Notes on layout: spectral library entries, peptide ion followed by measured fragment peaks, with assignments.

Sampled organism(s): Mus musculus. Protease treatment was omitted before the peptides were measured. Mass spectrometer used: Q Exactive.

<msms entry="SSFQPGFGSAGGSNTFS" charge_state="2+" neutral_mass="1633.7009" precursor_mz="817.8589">
<data>
<p Mz="101.0713" I="15" ion="imm(Q)"/>
<p Mz="102.0552" I="13"/>
<p Mz="110.0714" I="21"/>
<p Mz="115.0864" I="6"/>
<p Mz="120.0807" I="100" ion="imm(F)"/>
<p Mz="129.1021" I="47"/>
<p Mz="136.0753" I="26"/>
<p Mz="138.0548" I="6"/>
<p Mz="147.0758" I="8" ion="a2"/>
<p Mz="156.0760" I="7"/>
<p Mz="159.0912" I="9"/>
<p Mz="165.1017" I="9"/>
<p Mz="169.0962" I="7"/>
<p Mz="171.0757" I="10"/>
<p Mz="176.0192" I="8"/>
<p Mz="178.0527" I="42"/>
<p Mz="185.1643" I="10"/>
<p Mz="187.1065" I="9"/>
<p Mz="197.1277" I="8"/>
<p Mz="201.1224" I="11"/>
<p Mz="210.0245" I="19"/>
<p Mz="212.1022" I="11"/>
<p Mz="213.0862" I="10"/>
<p Mz="213.1589" I="9"/>
<p Mz="215.1382" I="11"/>
<p Mz="226.1176" I="10"/>
<p Mz="227.1008" I="7"/>
<p Mz="228.1336" I="6"/>
<p Mz="229.1535" I="18"/>
<p Mz="235.1060" I="7" ion="y2-H2O"/>
<p Mz="240.1326" I="6"/>
<p Mz="241.0793" I="6"/>
<p Mz="253.1166" I="7" ion="y2"/>
<p Mz="260.0397" I="12"/>
<p Mz="272.1613" I="5"/>
<p Mz="276.1329" I="37"/>
<p Mz="292.1301" I="6" ion="int. FGS"/>
<p Mz="295.1392" I="13"/>
<p Mz="304.1288" I="27" ion="b3-H2O"/>
<p Mz="309.1544" I="8"/>
<p Mz="313.1503" I="5"/>
<p Mz="322.1391" I="7" ion="b3"/>
<p Mz="328.1124" I="14"/>
<p Mz="339.1655" I="13"/>
<p Mz="344.1818" I="4"/>
<p Mz="355.0683" I="4"/>
<p Mz="363.1660" I="4" ion="int. SFQ"/>
<p Mz="366.1682" I="5"/>
<p Mz="390.2134" I="7"/>
<p Mz="392.2170" I="7"/>
<p Mz="396.0422" I="4"/>
<p Mz="408.2234" I="13"/>
<p Mz="426.2349" I="7"/>
<p Mz="432.1877" I="5" ion="b4-H2O"/>
<p Mz="450.1956" I="11" ion="b4"/>
<p Mz="487.2487" I="7"/>
<p Mz="556.2578" I="10"/>
<p Mz="557.2621" I="17"/>
<p Mz="572.2667" I="11"/>
<p Mz="585.2849" I="4"/>
<p Mz="589.2955" I="6"/>
<p Mz="595.2584" I="6"/>
<p Mz="713.1214" I="4"/>
<p Mz="751.3374" I="6" ion="b7"/>
<p Mz="781.7811" I="4"/>
<p Mz="799.3683" I="5"/>
<p Mz="800.4025" I="5"/>
<p Mz="805.3788" I="7"/>
<p Mz="808.3754" I="6"/>
<p Mz="810.7747" I="6"/>
<p Mz="813.9819" I="15"/>
<p Mz="814.1793" I="23"/>
<p Mz="814.3785" I="23"/>
<p Mz="814.5800" I="11"/>
<p Mz="814.7600" I="8"/>
<p Mz="832.3555" I="6"/>
<p Mz="872.4027" I="4"/>
<p Mz="889.4077" I="7"/>
<p Mz="895.3898" I="4" ion="b9"/>
<p Mz="896.4041" I="6"/>
<p Mz="915.3975" I="19"/>
<p Mz="929.4255" I="4"/>
<p Mz="933.3943" I="6"/>
<p Mz="948.4253" I="4" ion="b10-H2O"/>
<p Mz="950.4429" I="4"/>
<p Mz="964.7430" I="3"/>
<p Mz="1013.4602" I="4"/>
<p Mz="1017.4824" I="5"/>
<p Mz="1044.4489" I="4"/>
<p Mz="1052.4646" I="5"/>
<p Mz="1062.4489" I="4" ion="b12-H2O"/>
<p Mz="1080.4640" I="4" ion="b12"/>
<p Mz="1095.5018" I="4"/>
<p Mz="1149.4856" I="4" ion="b13-H2O"/>
<p Mz="1167.4978" I="6" ion="b13"/>
<p Mz="1185.5128" I="35" ion="y13"/>
<p Mz="1240.6144" I="4"/>
<p Mz="1268.6190" I="3"/>
<p Mz="1535.7341" I="8"/>
<p Mz="1876.8038" I="7"/>
</data>
</msms>
ID confidence: very high

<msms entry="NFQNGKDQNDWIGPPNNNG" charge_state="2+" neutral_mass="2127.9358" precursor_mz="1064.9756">
<data>
<p Mz="101.0703" I="5" ion="imm(Q)"/>
<p Mz="110.0717" I="2"/>
<p Mz="120.0808" I="3" ion="imm(F)"/>
<p Mz="126.0549" I="10"/>
<p Mz="127.0866" I="7" ion="int. GP-CO"/>
<p Mz="129.1017" I="5"/>
<p Mz="133.0429" I="3"/>
<p Mz="138.0545" I="24"/>
<p Mz="144.0653" I="3"/>
<p Mz="155.0808" I="10" ion="int. GP"/>
<p Mz="159.0913" I="2" ion="imm(W)"/>
<p Mz="168.0648" I="11"/>
<p Mz="178.0524" I="5"/>
<p Mz="186.0751" I="8"/>
<p Mz="204.0861" I="25"/>
<p Mz="210.0240" I="3"/>
<p Mz="212.1024" I="4" ion="int. PN"/>
<p Mz="229.0933" I="2" ion="int. NN"/>
<p Mz="234.1232" I="6" ion="a2"/>
<p Mz="243.1086" I="2" ion="int. QN"/>
<p Mz="244.1286" I="2" ion="int. KD"/>
<p Mz="252.1336" I="2" ion="int. GPP"/>
<p Mz="262.1175" I="3" ion="b2"/>
<p Mz="274.0916" I="2"/>
<p Mz="304.1231" I="2" ion="y3"/>
<p Mz="309.1544" I="6" ion="int. PPN"/>
<p Mz="326.1451" I="3" ion="int. PNN"/>
<p Mz="347.1090" I="2"/>
<p Mz="366.1369" I="4"/>
<p Mz="366.1767" I="5" ion="int. GPPN"/>
<p Mz="373.1500" I="2" ion="b3-NH3"/>
<p Mz="390.1754" I="6" ion="b3"/>
<p Mz="418.1700" I="2" ion="y4"/>
<p Mz="423.2036" I="4"/>
<p Mz="435.1967" I="2"/>
<p Mz="463.1932" I="6"/>
<p Mz="480.2204" I="10"/>
<p Mz="481.1644" I="2"/>
<p Mz="498.1916" I="6" ion="y5-NH3"/>
<p Mz="504.2173" I="3" ion="b4"/>
<p Mz="515.2204" I="24" ion="y5"/>
<p Mz="526.2197" I="2"/>
<p Mz="532.2124" I="2"/>
<p Mz="537.2355" I="4" ion="int. PPNNN"/>
<p Mz="543.1808" I="2"/>
<p Mz="560.2063" I="9"/>
<p Mz="576.2640" I="2"/>
<p Mz="577.2324" I="6"/>
<p Mz="578.2195" I="5"/>
<p Mz="594.2616" I="8"/>
<p Mz="595.2458" I="22" ion="y6-NH3"/>
<p Mz="612.2712" I="100" ion="y6"/>
<p Mz="617.2292" I="2"/>
<p Mz="618.2083" I="5"/>
<p Mz="634.2516" I="4"/>
<p Mz="635.2402" I="16"/>
<p Mz="651.2792" I="3"/>
<p Mz="652.2656" I="38" ion="y7-NH3"/>
<p Mz="658.2715" I="2"/>
<p Mz="669.2923" I="78" ion="y7"/>
<p Mz="671.3091" I="3"/>
<p Mz="765.3457" I="3" ion="y8-NH3"/>
<p Mz="782.3765" I="6" ion="y8"/>
<p Mz="787.3328" I="3" ion="b7-NH3"/>
<p Mz="804.3599" I="5" ion="b7"/>
<p Mz="865.3649" I="2"/>
<p Mz="883.3690" I="2"/>
<p Mz="900.4062" I="2"/>
<p Mz="932.4152" I="2" ion="b8"/>
<p Mz="933.4055" I="2"/>
<p Mz="940.3984" I="2"/>
<p Mz="957.4124" I="6"/>
<p Mz="968.4365" I="4"/>
<p Mz="1008.4319" I="2"/>
<p Mz="1014.4547" I="2"/>
<p Mz="1029.4393" I="2" ion="b9-NH3"/>
<p Mz="1046.4720" I="5"/>
<p Mz="1055.9457" I="2"/>
<p Mz="1056.4628" I="2" ion="prec-NH3^2"/>
<p Mz="1071.4574" I="3"/>
<p Mz="1144.4575" I="2" ion="b10-NH3"/>
<p Mz="1161.4832" I="8" ion="b10"/>
<p Mz="1182.5083" I="3"/>
<p Mz="1199.5159" I="2"/>
<p Mz="1313.4973" I="2"/>
<p Mz="1330.5195" I="3"/>
<p Mz="1347.5437" I="3"/>
<p Mz="1408.5708" I="2"/>
<p Mz="1425.6018" I="2"/>
<p Mz="1426.5837" I="2"/>
<p Mz="1432.6018" I="3"/>
<p Mz="1442.6298" I="3" ion="b12-H2O"/>
<p Mz="1443.6328" I="6" ion="b12-NH3"/>
<p Mz="1444.5984" I="2"/>
<p Mz="1460.6510" I="11" ion="b12"/>
<p Mz="1461.6736" I="6"/>
<p Mz="1500.6311" I="2" ion="b13-NH3"/>
<p Mz="1517.6376" I="7"/>
<p Mz="1657.7153" I="2"/>
<p Mz="2157.1709" I="2"/>
</data>
</msms>
ID confidence: very high